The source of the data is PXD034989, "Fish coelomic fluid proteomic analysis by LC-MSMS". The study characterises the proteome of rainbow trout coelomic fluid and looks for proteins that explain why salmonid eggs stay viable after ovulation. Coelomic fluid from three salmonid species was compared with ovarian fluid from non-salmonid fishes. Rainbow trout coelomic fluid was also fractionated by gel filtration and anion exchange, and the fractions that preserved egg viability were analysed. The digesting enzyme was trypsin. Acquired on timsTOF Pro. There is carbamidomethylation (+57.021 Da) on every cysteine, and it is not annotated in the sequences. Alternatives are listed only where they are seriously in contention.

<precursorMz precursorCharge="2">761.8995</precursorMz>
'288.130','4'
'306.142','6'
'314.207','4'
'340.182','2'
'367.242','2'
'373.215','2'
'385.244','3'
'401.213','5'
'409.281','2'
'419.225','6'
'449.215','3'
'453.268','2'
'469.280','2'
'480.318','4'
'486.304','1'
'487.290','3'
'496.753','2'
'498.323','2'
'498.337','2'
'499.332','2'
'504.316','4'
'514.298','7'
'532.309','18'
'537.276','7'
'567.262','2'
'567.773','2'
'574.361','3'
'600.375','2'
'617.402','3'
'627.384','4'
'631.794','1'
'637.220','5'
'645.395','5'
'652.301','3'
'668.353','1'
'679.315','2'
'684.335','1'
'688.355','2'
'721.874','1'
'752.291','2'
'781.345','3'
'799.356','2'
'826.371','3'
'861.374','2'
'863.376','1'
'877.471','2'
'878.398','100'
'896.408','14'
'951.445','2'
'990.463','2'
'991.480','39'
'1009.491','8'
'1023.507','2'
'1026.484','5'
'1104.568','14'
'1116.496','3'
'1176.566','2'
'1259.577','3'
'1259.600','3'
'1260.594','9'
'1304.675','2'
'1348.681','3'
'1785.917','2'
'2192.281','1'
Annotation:
| m/z | ion |
|---|---|
| 537.28 | y4 |
| 652.30 | y5 +D |
| 781.35 | y6 +E |
| 878.40 | y7 +P |
| 991.48 | y8 +L |
| 1104.57 | y9 +L |
| 1304.68 | y11 +SL |
| 306.14 | b3 +AFS |
| 419.23 | b4 +L |
| 532.31 | b5 +L |
| 645.40 | b6 +L |
| 1348.68 | b12 |
| 861.37 | y7-NH3 |
| 288.13 | b3-H2O |
| 401.21 | b4-H2O |
| 514.30 | b5-H2O |
| 627.38 | b6-H2O |
| 504.32 | a5 |
| 617.40 | a6 |
| 314.21 | int SLL |
| 453.27 | int LLPE |
Best match: AFSLLLPEDNTFR
Match confidence: 99%
Competing matches: none
Elemental formula: C70H107N17O21 | Matched intensity: 67% | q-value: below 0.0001 | Protein: SRCR domain-containing protein (LOC109109045, A0A8C1NH29)